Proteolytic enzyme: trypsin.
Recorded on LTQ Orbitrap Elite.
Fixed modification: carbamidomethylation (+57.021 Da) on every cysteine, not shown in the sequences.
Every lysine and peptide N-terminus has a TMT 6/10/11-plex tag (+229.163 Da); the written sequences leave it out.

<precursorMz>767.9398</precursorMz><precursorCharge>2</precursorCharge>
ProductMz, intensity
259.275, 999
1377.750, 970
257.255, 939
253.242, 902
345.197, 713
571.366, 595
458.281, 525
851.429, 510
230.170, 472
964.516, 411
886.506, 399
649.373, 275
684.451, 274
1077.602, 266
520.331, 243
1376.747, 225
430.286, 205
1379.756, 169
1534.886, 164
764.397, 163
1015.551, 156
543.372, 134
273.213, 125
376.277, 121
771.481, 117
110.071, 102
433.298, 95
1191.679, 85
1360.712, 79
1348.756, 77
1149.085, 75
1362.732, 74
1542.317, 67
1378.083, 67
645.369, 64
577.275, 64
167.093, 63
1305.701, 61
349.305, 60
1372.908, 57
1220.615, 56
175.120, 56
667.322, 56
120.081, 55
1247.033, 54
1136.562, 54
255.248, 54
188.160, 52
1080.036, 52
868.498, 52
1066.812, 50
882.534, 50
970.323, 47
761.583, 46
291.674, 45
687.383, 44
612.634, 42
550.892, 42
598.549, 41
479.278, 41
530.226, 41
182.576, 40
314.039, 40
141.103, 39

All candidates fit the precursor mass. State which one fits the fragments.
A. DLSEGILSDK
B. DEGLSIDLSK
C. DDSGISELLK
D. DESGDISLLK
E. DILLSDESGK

Pick E, DILLSDESGK. Matching b and y ions: 4 for A, 2 for B, 2 for C, 2 for D and 15 for E.

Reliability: firm, 99%
Annotation: whole tag (230.170) | b1 (345.197) | y1 (376.277) | a2 (430.286) | y2 (433.298) | b2 (458.281) | y3 (520.331) | a3 (543.372) | b3 (571.366) | y4 (649.373) | b4 (684.451) | y5 (764.397) | b5 (771.481) | y6 (851.429) | b6-18 (868.498) | b6 (886.506) | y7 (964.516) | b7 (1015.551) | y8 (1077.602)